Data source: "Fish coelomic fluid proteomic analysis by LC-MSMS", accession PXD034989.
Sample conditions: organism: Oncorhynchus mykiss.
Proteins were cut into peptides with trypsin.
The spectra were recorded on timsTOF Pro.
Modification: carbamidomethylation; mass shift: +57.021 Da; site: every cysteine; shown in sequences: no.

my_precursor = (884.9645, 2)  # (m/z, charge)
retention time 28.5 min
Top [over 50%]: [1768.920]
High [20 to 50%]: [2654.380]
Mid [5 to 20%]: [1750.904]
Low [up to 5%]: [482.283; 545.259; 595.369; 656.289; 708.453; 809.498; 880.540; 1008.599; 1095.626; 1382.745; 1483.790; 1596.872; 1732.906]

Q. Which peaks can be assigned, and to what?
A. y4 (482.283), b6 (545.259), y5 (595.369), b7-H2O (656.289), y6 (708.453), y7 (809.498), y8 (880.540), y9 (1008.599), y10 (1095.626), y13 (1382.745), y14 (1483.790), y15 (1596.872), precursor (1768.920)

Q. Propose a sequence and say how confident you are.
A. GDLTGTESQATLLGHIR 99%

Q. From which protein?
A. SRCR domain-containing protein (LOC110513965, A0A8K9UB00, Oncorhynchus mykiss), residues 361 to 377 (shared; other genes: 2).

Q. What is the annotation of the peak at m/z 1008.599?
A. m/z 1008.599 is due to y9, that is, the last 9 residues (QATLLGHIR), charge 1+.